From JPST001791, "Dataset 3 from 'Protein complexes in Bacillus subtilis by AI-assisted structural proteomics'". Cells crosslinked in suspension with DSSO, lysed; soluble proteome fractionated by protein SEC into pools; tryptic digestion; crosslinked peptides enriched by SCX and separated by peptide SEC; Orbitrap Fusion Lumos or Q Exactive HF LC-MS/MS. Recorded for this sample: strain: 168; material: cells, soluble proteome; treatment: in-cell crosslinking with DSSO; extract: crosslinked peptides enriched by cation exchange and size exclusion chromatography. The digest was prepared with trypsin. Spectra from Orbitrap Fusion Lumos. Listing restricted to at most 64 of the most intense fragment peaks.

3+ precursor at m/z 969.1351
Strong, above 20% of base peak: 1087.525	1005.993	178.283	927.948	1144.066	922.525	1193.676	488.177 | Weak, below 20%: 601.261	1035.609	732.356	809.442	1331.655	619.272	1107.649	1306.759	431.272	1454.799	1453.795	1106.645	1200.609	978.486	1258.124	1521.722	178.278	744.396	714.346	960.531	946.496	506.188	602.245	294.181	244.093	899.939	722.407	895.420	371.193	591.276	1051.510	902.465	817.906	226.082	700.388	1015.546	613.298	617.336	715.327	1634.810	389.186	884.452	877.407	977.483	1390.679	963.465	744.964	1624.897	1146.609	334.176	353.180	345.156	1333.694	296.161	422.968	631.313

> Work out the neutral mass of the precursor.
Take the m/z, subtract 1.00728, multiply what remains by 3, and you get 2904.383 Da.

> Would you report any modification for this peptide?
No, none.

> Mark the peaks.
431.272 -> y_3, 617.336 -> y_5, 946.496 -> y_8, 1146.609 -> y_10, 1390.679 -> y_12, 1521.722 -> y_13, 1634.810 -> y_14, 817.906 -> y_14^2+, 927.948 -> y_16^2+, 977.483 -> y_17^2+, 1005.993 -> y_18^2+, 1087.525 -> y_19^2+, 1144.066 -> y_20^2+, 1200.609 -> y_21^2+, 1258.124 -> y_22^2+, 1331.655 -> y_23^2+, 244.093 -> b_2, 506.188 -> b_4, 619.272 -> b_5, 732.356 -> b_6, 895.420 -> b_7, 1051.510 -> b_9, 226.082 -> b_2-H2O, 488.177 -> b_4-H2O, 601.261 -> b_5-H2O, 602.245 -> b_5-NH3, 714.346 -> b_6-H2O, 715.327 -> b_6-NH3, 877.407 -> b_7-H2O, 591.276 -> a_5, 963.465 -> precursor-NH3^3+, 334.176 -> internal IYG

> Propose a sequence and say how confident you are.
ENFDLIYGVGYLMEDSISEIADQRK
Assignment confidence: near certain

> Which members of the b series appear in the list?
b2, b4, b5, b6, b7 and b9.

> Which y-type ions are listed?
y3, y5, y8, y10, y12, y13, y14, y16, y17, y18, y19, y20, y21, y22 and y23.